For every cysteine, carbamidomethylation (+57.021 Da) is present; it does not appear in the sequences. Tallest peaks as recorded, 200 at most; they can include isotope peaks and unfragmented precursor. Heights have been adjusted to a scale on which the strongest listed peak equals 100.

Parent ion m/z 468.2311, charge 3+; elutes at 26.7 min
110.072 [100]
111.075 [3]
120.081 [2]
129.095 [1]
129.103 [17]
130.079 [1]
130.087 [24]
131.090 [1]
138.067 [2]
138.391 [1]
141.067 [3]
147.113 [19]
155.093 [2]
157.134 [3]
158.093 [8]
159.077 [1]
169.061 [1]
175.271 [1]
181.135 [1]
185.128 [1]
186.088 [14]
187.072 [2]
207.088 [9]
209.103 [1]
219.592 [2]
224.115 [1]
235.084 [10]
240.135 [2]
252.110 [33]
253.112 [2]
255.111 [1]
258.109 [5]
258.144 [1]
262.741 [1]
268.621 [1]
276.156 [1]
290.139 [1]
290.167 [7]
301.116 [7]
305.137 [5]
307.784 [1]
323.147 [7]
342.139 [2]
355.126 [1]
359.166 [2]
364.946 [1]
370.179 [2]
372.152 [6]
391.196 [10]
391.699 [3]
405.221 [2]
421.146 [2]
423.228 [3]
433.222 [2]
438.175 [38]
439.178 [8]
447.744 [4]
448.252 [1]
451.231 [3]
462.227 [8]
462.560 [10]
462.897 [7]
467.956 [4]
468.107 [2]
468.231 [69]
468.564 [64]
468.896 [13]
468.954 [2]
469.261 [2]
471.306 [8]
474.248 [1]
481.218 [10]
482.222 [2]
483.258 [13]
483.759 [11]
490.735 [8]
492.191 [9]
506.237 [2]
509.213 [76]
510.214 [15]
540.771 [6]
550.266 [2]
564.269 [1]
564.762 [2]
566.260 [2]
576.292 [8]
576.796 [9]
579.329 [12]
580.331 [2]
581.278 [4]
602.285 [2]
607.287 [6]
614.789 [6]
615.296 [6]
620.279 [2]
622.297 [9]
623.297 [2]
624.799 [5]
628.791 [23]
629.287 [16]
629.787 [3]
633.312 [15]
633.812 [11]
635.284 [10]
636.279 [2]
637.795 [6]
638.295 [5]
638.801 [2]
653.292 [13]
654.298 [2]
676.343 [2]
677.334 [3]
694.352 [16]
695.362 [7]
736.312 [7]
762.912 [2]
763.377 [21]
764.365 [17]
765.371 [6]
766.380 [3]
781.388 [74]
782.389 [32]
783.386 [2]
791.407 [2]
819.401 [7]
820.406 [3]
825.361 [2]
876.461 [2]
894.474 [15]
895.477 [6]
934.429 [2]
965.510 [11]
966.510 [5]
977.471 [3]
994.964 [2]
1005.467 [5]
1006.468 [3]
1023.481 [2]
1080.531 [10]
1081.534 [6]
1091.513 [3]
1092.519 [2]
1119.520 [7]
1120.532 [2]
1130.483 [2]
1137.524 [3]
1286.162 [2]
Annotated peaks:
110.072,imm H
509.213,b5
781.388,y6
468.231,p+++
468.564,p+++ isotope
438.175,b4
252.110,b2
782.389,y6 isotope
130.087,y1-NH3
628.791,b11++
763.377,y6-H2O
147.113,y1
764.365,y6-NH3
129.103,y1-H2O
694.352,y5
629.287,b11++ isotope
633.312,y11++
894.474,y7
510.214,b5 isotope
186.088,NA internal
483.258,y8++
468.896,p+++ 2nd isotope
579.329,y4
965.510,y8
633.812,y11++ isotope
483.759,y8++ isotope
391.196,y6++
235.084,b2-NH3
462.560,p-NH3+++
481.218,a5
1080.531,y9
576.796,y10++ isotope
492.191,b5-NH3
622.297,b6
576.292,y10++
439.178,b4 isotope
462.227,p-H2O+++
490.735,b9++
158.093,NA-CO internal
290.167,y4++
323.147,b3
462.897,p-NH3+++ isotope
301.116,NAD internal
540.771,y9++
1081.534,y9 isotope
895.477,y7 isotope
372.152,NADA internal
765.371,y6-NH3 isotope
305.137,b3-H2O
258.109,ADA internal
966.510,y8 isotope
624.799,y11-NH3++
447.744,y7++
391.699,y6++ isotope
766.380,y6-NH3 2nd isotope
677.334,y5-NH3
629.787,b11++ 2nd isotope
157.134,AL-CO internal
423.228,y3
111.075,imm H isotope
506.237,SDRF internal
620.279,b11-NH3++
876.461,y7-H2O
219.592,b4++
623.297,b6 isotope
433.222,RFE internal
676.343,y5-H2O
580.331,y4 isotope
187.072,AD internal
120.081,imm F
482.222,a5 isotope
783.386,y6 2nd isotope
359.166,SDR internal
253.112,b2 isotope
421.146,b4-NH3
405.221,y3-H2O
474.248,y8-H2O++
564.269,b10++
185.128,AL internal
159.077,AD-CO internal
258.144,y2-H2O
276.156,y2
255.111,b5++
224.115,a2
131.090,y1-NH3 isotope
Suggested sequence: HNADALSDRFEK - 0.99
Modifications: none
Formula: C59H91N19O21
Share of listed intensity explained: 84%
Bonds covered: 11 of 11
From protein: AF4/FMR2 family member 4 (AFF4, Q9UHB7)
Position in protein: 927-938
Neutral mass: 1401.671 Da

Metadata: The sample material stems from Homo sapiens. Proteins were cut into peptides with trypsin. The spectra were recorded with HCD fragmentation.